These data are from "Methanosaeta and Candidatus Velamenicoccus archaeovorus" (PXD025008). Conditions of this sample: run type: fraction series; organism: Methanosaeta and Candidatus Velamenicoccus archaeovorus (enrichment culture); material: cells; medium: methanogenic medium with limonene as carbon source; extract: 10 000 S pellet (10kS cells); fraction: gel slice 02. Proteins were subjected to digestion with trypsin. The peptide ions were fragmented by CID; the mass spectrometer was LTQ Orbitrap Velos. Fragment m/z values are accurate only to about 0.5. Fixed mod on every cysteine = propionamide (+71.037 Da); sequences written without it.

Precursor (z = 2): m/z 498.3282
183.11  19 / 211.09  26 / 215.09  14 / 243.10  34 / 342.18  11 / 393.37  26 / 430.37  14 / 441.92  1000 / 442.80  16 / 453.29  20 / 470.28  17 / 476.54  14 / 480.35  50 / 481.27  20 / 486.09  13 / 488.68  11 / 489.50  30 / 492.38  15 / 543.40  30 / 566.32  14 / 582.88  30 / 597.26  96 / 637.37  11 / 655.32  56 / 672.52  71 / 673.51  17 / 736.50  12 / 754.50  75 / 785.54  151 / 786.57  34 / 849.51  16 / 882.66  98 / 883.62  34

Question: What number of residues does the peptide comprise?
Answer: Peptide length = 9 residues.

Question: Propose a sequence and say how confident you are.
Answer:
- IPLEILAVK: 99%

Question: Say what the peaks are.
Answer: y8 2+ (441.92) | y7 (785.54) | y8 (882.66) | y6 (672.52) | y8 iso1 (883.62) | y7 iso1 (786.57) | y5 (543.40) | prec-H2O 2+ (489.50) | y7 2+ (393.37) | b2 (211.09) | b4 (453.29) | y6 iso1 (673.51) | b8 (849.51)

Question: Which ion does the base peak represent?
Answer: At m/z 441.92: y8 2+, corresponding to the last 8 residues (PLEILAVK), charge 2+.

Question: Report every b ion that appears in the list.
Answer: b2, b4 and b8.